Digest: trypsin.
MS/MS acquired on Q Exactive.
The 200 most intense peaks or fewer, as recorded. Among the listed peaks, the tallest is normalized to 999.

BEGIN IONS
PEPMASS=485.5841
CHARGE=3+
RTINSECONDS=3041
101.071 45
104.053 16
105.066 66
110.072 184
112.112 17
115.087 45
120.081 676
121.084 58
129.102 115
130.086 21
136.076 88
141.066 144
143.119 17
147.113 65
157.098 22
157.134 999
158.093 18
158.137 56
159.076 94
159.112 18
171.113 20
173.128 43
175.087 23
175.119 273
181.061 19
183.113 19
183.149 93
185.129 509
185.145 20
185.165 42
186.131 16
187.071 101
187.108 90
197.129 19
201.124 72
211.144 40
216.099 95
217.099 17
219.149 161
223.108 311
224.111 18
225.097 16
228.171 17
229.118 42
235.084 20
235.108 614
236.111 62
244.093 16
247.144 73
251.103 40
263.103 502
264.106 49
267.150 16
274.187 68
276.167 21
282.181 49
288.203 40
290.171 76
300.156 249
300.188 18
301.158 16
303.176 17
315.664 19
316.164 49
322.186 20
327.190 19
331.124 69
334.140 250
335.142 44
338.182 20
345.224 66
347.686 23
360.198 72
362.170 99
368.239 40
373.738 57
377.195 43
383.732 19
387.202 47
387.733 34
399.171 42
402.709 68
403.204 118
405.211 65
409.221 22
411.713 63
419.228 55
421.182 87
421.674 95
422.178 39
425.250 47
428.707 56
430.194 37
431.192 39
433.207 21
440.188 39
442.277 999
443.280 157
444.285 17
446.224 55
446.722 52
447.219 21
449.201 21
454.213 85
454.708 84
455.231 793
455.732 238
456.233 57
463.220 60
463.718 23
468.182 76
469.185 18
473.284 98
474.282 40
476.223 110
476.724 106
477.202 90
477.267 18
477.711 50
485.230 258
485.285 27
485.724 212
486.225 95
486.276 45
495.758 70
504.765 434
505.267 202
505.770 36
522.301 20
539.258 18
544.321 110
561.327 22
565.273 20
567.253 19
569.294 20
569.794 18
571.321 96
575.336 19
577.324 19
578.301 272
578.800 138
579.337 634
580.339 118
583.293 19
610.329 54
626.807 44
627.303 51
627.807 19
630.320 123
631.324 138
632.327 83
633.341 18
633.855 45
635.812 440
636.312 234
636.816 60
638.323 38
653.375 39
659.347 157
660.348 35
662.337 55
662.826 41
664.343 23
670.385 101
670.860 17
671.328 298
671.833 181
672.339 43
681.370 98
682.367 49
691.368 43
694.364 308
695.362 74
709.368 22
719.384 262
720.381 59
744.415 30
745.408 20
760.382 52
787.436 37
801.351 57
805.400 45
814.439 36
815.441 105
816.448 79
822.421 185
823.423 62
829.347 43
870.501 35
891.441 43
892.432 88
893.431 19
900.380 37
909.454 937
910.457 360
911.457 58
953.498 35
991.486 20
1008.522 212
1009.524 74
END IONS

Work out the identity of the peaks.
175.119 (y1 +R); 288.203 (y2 +L); 345.224 (y3 +G); 442.277 (y4 +P); 579.337 (y5 +H); 290.171 (y5^2); 694.364 (y6 +D); 347.686 (y6^2); 822.421 (y7 +Q); 411.713 (y7^2); 909.454 (y8 +S); 455.231 (y8^2); 1008.522 (y9 +V); 504.765 (y9^2); 578.301 (y10^2 +F); 635.812 (y11^2 +D); 671.328 (y12^2 +A); 185.129 (b2 +LA); 300.156 (b3 +D); 158.093 (y1-17); 425.250 (y4-17); 805.400 (y7-17); 402.709 (y7-18^2); 403.204 (y7-17^2); 891.441 (y8-18); 892.432 (y8-17); 446.224 (y8-18^2); 495.758 (y9-18^2); 569.294 (y10-18^2); 626.807 (y11-18^2); 627.303 (y11-17^2); 157.134 (a2); 143.119 (int(GL-28)); 159.076 (int(AD-28)); 159.112 (int(VS-28)); 171.113 (int(GL)); 187.071 (int(AD)); 187.108 (int(VS)); 216.099 (int(SQ)); 219.149 (int(FV-28)); 235.108 (int(DF-28)); 244.093 (int(QD)); 247.144 (int(FV)); 263.103 (int(DF)); 331.124 (int(SQD)); 334.140 (int(ADF)); 362.170 (int(DFV)); 430.194 (int(VSQD)); 433.207 (int(ADFV)); 449.201 (int(DFVS)); 468.182 (int(SQDH)); 101.071 (immonium Q); 110.072 (immonium H); 120.081 (immonium F); 121.084 (immonium F 13C); 158.137 (a2 13C); 186.131 (b2 13C); 236.111 (int(DF-28) 13C); 264.106 (int(DF) 13C); 301.158 (b3 13C); 335.142 (int(ADF) 13C); 443.280 (y4 13C); 444.285 (y4 13C2); 446.722 (y8-18^2 13C); 455.732 (y8^2 13C); 456.233 (y8^2 13C2); 469.185 (int(SQDH) 13C); 505.267 (y9^2 13C); 505.770 (y9^2 13C2); 569.794 (y10-18^2 13C); 578.800 (y10^2 13C); 580.339 (y5 13C); 627.807 (y11-17^2 13C); 636.312 (y11^2 13C); 636.816 (y11^2 13C2); 671.833 (y12^2 13C); 672.339 (y12^2 13C2); 695.362 (y6 13C); 823.423 (y7 13C); 893.431 (y8-17 13C); 910.457 (y8 13C); 911.457 (y8 13C2); 1009.524 (y9 13C)

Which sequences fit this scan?
LADFVSQDHPGLR (almost certain)

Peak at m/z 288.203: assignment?
Ion: y2. m/z: 288.203. Corresponds to the last 2 residues (LR), charge 1+.

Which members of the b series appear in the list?
b2 and b3.